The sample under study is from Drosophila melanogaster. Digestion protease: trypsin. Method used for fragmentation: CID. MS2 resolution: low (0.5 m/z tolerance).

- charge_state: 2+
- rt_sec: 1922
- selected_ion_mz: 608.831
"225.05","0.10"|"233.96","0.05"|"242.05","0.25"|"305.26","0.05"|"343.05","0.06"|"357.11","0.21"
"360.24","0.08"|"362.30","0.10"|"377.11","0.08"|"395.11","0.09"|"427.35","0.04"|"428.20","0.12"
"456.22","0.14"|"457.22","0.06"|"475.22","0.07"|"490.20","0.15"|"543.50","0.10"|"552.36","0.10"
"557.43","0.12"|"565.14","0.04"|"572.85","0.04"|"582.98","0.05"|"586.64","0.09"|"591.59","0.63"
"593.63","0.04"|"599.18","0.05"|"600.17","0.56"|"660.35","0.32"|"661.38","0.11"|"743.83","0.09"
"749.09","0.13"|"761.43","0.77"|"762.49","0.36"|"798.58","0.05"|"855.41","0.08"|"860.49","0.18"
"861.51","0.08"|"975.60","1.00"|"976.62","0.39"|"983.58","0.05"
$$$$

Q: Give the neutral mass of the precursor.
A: 1215.647 Da = 2 × (m/z − 1.00728).

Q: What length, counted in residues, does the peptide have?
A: 12 residues in total.

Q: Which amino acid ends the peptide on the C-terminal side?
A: K (lysine).

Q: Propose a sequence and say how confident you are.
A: LQDVTGQLGASK, probability 99%

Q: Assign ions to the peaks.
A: y2 = 233.96 | y3 = 305.26 | y4 = 362.30 | y5 = 475.22 | y7 = 660.35 | y8 = 761.43 | y9 = 860.49 | y10 = 975.60 | y11^2 = 552.36 | b2 = 242.05 | b3 = 357.11 | b4 = 456.22 | b5 = 557.43 | b8 = 855.41 | b10 = 983.58 | y11-H2O^2 = 543.50 | b2-NH3 = 225.05 | a4 = 428.20 | precursor-H2O^2 = 600.17 | y7 iso1 = 661.38 | y8 iso1 = 762.49 | y9 iso1 = 861.51 | y10 iso1 = 976.62

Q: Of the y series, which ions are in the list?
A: y2, y3, y4, y5, y7, y8, y9, y10 and y11.

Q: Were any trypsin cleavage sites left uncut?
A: None.